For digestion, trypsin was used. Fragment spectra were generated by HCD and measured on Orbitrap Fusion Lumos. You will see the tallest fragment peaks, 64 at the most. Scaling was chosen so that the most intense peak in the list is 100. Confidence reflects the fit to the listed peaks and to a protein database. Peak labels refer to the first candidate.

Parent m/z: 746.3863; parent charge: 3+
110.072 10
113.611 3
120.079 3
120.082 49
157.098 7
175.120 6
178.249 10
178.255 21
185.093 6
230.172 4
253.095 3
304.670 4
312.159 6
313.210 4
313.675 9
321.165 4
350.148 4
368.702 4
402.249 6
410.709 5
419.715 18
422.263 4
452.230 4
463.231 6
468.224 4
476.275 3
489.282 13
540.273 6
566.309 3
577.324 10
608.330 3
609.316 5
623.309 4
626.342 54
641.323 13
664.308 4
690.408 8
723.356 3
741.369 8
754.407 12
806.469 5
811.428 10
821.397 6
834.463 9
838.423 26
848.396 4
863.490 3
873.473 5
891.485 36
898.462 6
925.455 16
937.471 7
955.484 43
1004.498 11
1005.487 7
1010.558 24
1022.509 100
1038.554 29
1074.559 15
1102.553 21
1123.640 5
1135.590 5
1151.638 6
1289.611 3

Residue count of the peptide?
A total of 19 residues.

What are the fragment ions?
y1 +R 175.12
y4 +GGL 402.25
y5 +S 489.28
y6 +H 626.34
y6^2+ 313.68
y7 +N(deam) 741.37
y8 +P 838.42
y8^2+ 419.72
y9 +S 925.46
y9^2+ 463.23
y10 +P 1022.51
y11 +I 1135.59
b2 +(tmt)-M(ox)Y 540.27
b3 +T 641.32
b4 +L 754.41
b5 +G 811.43
b6 +S 898.46
b7 +G 955.48
b8 +F 1102.55
y6-H2O 608.33
y6-NH3 609.32
y6-H2O^2+ 304.67
y7-H2O 723.36
y8-NH3 821.40
y8-H2O^2+ 410.71
y10-H2O 1004.50
y10-NH3 1005.49
b2-CH4SO 476.28
b3-CH4SO 577.32
b3-H2O 623.31
b4-CH4SO 690.41
b6-CH4SO 834.46
b7-CH4SO 891.49
b7-H2O 937.47
b8-CH4SO 1038.55
b9-CH4SO 1151.64
a8 1074.56
int(PS-CO) 157.10
int(PS) 185.09
int(N(deam)H) 253.10
int(PN(deam)H) 350.15
immonium H 110.07
immonium F 120.08
cleaved tag 230.17

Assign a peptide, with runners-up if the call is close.
(tmt)-M(ox)YTLGSGFIPSPN(deam)HSGGLR (prob. 99%)

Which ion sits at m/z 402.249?
At m/z 402.249: y4, corresponding to the last 4 residues (GGLR), charge 1+.

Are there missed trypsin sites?
No site was missed.